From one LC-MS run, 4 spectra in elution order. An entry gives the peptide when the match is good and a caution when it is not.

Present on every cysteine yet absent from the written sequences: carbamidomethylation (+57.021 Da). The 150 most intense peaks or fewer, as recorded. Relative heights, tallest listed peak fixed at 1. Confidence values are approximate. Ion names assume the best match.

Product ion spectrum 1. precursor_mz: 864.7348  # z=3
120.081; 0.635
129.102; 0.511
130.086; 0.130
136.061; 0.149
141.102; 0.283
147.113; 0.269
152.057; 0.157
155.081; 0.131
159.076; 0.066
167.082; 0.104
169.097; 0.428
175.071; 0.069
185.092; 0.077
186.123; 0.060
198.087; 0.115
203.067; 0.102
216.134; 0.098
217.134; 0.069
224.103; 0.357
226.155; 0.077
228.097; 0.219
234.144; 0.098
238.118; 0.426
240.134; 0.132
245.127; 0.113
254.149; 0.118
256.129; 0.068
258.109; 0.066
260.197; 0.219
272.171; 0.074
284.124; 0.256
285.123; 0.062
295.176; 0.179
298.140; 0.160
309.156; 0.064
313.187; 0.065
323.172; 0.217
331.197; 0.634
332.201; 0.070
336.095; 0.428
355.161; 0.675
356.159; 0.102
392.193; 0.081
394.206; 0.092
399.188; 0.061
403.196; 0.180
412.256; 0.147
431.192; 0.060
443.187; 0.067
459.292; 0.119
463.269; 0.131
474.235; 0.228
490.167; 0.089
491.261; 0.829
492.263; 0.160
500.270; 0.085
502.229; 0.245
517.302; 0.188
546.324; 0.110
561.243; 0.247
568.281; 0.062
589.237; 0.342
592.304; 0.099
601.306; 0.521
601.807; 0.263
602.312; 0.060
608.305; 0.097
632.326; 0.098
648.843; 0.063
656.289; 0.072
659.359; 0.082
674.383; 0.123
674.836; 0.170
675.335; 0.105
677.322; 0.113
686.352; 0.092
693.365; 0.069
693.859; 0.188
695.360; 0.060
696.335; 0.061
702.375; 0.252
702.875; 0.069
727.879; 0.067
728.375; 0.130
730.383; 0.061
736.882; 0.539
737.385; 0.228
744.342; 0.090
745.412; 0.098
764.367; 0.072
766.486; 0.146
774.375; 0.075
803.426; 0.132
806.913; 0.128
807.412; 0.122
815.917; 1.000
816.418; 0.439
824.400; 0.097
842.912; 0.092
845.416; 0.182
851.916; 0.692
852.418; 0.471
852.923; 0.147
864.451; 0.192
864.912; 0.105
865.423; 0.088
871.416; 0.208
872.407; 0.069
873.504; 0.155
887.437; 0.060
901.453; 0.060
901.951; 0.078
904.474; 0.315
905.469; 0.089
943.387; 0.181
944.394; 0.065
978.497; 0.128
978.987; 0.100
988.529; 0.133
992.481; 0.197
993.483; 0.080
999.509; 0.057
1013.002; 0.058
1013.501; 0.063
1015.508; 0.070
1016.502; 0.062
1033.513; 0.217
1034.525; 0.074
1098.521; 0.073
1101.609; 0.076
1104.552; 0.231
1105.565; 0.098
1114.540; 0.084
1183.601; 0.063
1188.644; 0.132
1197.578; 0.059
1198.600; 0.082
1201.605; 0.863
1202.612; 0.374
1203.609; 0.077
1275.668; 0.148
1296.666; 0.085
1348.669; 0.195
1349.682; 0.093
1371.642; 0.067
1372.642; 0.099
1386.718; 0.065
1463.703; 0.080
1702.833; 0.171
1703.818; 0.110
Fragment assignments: y1 +K at 147.113; y2 +S at 234.144; y3 +P at 331.197; y4 +K at 459.292; y5 +S at 546.324; y6 +Q at 674.383; y7 +E at 803.426; y8 +T at 904.474; y9 +E at 1033.513; y10 +A at 1104.552; y11 +P at 1201.605; y11²⁺ at 601.306; y12 +F at 1348.669; y12²⁺ at 674.836; y13 +D at 1463.703; y16 +PAA at 1702.833; y16²⁺ at 851.916; y17²⁺ +V at 901.453; y19²⁺ +PG at 978.497; b2 +DS at 203.067; b4 +VP at 399.188; y1-H2O at 129.102; y1-NH3 at 130.086; y2-H2O at 216.134; y3-H2O at 313.187; y9-H2O at 1015.508; y11-H2O at 1183.601; y11-H2O²⁺ at 592.304; y16-H2O²⁺ at 842.912; y20-H3PO4²⁺ at 1013.002; b3-H2O at 284.124; a2 at 175.071; int PAA at 240.134; int PGV at 254.149; int AAD at 258.109; int PAE at 298.140; int PAS[Phospho] at 336.095; int PAAD at 355.161; int ADFP at 431.192; int PAS[Phospho]PG at 490.167; int PAADF at 502.229; int PAS[Phospho]PGV at 589.237; int PAETEQ at 656.289; imm(F) at 120.081; y3 isotope at 332.201; y11²⁺ isotope at 601.807; y11²⁺ 2nd isotope at 602.312; y12²⁺ isotope at 675.335; y16²⁺ isotope at 852.418; y16²⁺ 2nd isotope at 852.923; y17²⁺ isotope at 901.951; y20-H3PO4²⁺ isotope at 1013.501; y9-H2O isotope at 1016.502; y9 isotope at 1034.525; y10 isotope at 1105.565; y11 isotope at 1202.612; y11 2nd isotope at 1203.609; y12 isotope at 1349.682
ID: DSVPAS[Phospho]PGVPAADFPAETEQSKPSK [0.95]
Modifications: phosphorylation on S6
Share of listed intensity explained: 46%
Protein match: DNA topoisomerase 2-alpha (Top2a, Q01320)
Observed mass: 2591.183 Da

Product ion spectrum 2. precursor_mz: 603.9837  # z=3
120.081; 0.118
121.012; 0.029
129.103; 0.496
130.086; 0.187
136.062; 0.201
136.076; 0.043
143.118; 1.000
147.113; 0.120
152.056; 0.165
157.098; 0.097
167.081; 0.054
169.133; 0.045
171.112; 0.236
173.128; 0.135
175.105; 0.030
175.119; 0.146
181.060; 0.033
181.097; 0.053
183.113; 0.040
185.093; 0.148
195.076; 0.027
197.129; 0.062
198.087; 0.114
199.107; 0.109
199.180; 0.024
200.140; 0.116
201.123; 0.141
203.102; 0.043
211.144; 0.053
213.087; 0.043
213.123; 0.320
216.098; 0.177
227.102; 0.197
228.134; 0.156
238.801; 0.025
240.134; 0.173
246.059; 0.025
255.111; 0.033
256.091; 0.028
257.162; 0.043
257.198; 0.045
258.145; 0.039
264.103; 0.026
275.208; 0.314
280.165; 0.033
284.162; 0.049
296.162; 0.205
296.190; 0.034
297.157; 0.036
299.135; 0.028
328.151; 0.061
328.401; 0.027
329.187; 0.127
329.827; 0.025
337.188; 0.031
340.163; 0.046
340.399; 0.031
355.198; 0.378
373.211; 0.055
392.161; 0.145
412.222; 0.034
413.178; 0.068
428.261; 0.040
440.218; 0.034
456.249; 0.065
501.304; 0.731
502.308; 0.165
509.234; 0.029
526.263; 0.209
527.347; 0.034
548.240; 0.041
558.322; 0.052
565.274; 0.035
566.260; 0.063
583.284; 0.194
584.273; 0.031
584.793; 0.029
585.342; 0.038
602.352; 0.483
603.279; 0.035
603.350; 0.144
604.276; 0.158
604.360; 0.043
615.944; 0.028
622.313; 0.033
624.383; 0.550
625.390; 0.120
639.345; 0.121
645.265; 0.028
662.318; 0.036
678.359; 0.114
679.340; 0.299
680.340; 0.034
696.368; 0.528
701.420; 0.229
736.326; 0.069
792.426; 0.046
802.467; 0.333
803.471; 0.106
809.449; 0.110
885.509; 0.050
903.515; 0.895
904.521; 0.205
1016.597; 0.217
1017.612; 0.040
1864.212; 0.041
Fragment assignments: y1 +K at 147.113; y2 +K at 275.208; y4 +PE at 501.304; y5 +T at 602.352; y6 +V at 701.420; y7 +T at 802.467; y8 +T at 903.515; y9 +I at 1016.597; b2 +GI at 171.112; b3 +S at 258.145; y1-H2O at 129.103; y1-NH3 at 130.086; y2-H2O at 257.198; y8-H2O at 885.509; b3-H2O at 240.134; b6-H3PO4 at 583.284; b7-H3PO4 at 696.368; b8-H3PO4 at 809.449; a2 at 143.118; int IS-CO at 173.128; int TP-H2O at 181.097; int IS-H2O at 183.113; int TT-H2O at 185.093; int SQ-H2O at 198.087; int TP at 199.107; int NL-CO at 200.140; int IS at 201.123; int TT at 203.102; int SQ at 216.098; int PE at 227.102; int NL at 228.134; int TPE at 328.151; int PEK-H2O at 337.188; int PEK at 355.198; int TPEK at 456.249; y4 isotope at 502.308; y5 isotope at 603.350; y7 isotope at 803.471; y8 isotope at 904.521
ID: GISQT[Phospho]NLITTVTPEKK [0.75]; or GIS[Phospho]QTNLITTVTPEKK [0.25]
The peaks do not settle the modification site.
Observed mass: 1808.929 Da

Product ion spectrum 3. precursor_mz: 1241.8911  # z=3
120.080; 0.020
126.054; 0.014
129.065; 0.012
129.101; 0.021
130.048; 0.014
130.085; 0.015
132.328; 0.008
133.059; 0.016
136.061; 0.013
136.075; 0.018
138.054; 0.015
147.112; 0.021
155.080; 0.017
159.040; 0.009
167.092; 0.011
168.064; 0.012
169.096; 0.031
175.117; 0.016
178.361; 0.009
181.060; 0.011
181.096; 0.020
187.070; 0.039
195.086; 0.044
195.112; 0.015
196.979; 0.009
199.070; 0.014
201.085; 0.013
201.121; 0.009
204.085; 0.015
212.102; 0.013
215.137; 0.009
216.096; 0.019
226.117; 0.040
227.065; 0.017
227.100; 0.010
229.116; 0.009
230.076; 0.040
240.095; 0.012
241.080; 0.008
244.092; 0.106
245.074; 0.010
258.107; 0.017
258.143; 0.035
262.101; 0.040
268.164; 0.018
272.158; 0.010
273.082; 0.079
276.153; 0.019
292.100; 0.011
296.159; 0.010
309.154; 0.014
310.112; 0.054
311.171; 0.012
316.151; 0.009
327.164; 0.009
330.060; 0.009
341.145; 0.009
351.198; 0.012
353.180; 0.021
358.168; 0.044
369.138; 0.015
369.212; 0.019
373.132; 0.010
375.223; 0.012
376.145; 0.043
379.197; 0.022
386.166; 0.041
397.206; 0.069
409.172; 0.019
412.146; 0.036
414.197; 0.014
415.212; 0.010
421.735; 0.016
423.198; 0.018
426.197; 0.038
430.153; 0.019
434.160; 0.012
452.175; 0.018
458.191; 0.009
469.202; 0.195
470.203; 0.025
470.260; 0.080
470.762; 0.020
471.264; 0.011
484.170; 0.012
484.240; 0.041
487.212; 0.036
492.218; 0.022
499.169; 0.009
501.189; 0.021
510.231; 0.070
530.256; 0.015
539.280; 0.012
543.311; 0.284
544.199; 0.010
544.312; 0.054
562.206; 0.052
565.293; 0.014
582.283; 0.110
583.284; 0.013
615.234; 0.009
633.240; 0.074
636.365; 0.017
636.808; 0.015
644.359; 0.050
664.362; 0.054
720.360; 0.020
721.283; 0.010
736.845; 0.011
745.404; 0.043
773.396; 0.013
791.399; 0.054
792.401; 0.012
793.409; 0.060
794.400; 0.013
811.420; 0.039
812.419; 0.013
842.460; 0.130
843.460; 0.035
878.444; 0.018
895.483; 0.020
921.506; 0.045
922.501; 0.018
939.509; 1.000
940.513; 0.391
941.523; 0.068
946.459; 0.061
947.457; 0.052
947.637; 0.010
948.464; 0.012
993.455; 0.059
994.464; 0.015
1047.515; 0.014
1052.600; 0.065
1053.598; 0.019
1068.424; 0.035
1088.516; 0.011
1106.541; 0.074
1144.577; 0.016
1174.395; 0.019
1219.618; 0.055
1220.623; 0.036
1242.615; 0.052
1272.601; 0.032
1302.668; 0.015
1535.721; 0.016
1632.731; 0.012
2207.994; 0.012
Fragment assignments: y1 +K at 147.112; y2 +E at 276.153; y3 +V at 375.223; y5 +PA at 543.311; y5²⁺ at 272.158; y6 +T at 644.359; y7 +T at 745.404; y8 +P at 842.460; y8²⁺ at 421.735; y9 +P at 939.509; y9²⁺ at 470.260; y10 +L at 1052.600; b2 +GH at 195.086; b3 +D at 310.112; b4 +L at 423.198; b4²⁺ at 212.102; b5 +S at 510.231; b7 +PL at 720.360; b8 +A at 791.399; b9 +S at 878.444; b10 +D at 993.455; b11 +I at 1106.541; b12 +L at 1219.618; y1-H2O at 129.101; y1-NH3 at 130.085; y2-H2O at 258.143; y9-H2O at 921.506; b3-H2O at 292.100; b5-H2O at 492.218; b8-H2O at 773.396; b11-H2O at 1088.516; b13-H2O at 1302.668; a2 at 167.092; int PA at 169.096; int EG at 187.070; int PP at 195.112; int LS at 201.121; int LT at 215.137; int TN at 216.096; int DE-H2O at 227.065; int DL at 229.116; int DE at 245.074; int PAV at 268.164; int PPT at 296.159; int DLS at 316.151; int SPLA at 369.212; int PPTT at 397.206; int PLASD at 484.240; int PPTTPA at 565.293; imm(Y) at 136.075; y9²⁺ isotope at 470.762; y9²⁺ 2nd isotope at 471.264; y5 isotope at 544.312; b8 isotope at 792.401; y8 isotope at 843.460; y9-H2O isotope at 922.501; y9 isotope at 940.513; y9 2nd isotope at 941.523; b10 isotope at 994.464; y10 isotope at 1053.598; b12 isotope at 1220.623
ID: GHDLSPLASDILTNTSGS[Phospho]MDEGDDYLPPTTPAVEK [0.30]; or GHDLSPLASDILTNTS[Phospho]GSMDEGDDYLPPTTPAVEK [0.30]; or GHDLSPLASDILT[Phospho]NTSGSMDEGDDYLPPTTPAVEK [0.15]; or GHDLSPLASDILTNT[Phospho]SGSMDEGDDYLPPTTPAVEK [0.15]
The peaks do not settle the modification site.
Protein match: Microtubule-associated protein 2 (Map2, P20357)
Observed mass: 3722.651 Da

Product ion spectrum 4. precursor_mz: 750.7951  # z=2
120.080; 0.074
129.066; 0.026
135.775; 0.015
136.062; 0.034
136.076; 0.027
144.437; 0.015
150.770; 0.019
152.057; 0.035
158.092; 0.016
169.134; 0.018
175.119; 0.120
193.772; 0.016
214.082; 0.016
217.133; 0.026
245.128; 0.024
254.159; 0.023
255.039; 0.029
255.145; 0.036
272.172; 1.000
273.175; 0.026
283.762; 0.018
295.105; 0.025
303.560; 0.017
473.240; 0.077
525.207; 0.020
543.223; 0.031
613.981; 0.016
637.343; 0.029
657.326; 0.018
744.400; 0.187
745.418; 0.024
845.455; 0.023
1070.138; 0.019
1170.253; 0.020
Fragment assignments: y1 +R at 175.119; y2 +P at 272.172; y6 at 744.400; y7 +T at 845.455; b2 +S[Phospho]S at 255.039; y1-NH3 at 158.092; y2-H2O at 254.159; y2-NH3 at 255.145; int PF-CO at 217.133; int PF at 245.128; int PFID at 473.240; imm(F) at 120.080; y2 isotope at 273.175
ID: S[Phospho]SSS[Phospho]FTPFIDPR [0.25]; or SS[Phospho]SS[Phospho]FTPFIDPR [0.25]; or S[Phospho]SS[Phospho]SFTPFIDPR [0.15]; or SS[Phospho]S[Phospho]SFTPFIDPR [0.10]
The peaks do not settle the modification site.
Observed mass: 1499.576 Da

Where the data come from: The sample under study is from Mus musculus. Conditions of this sample: extract: phosphopeptides (titanium dioxide enrichment). Digested with trypsin. Source instrument: Q Exactive.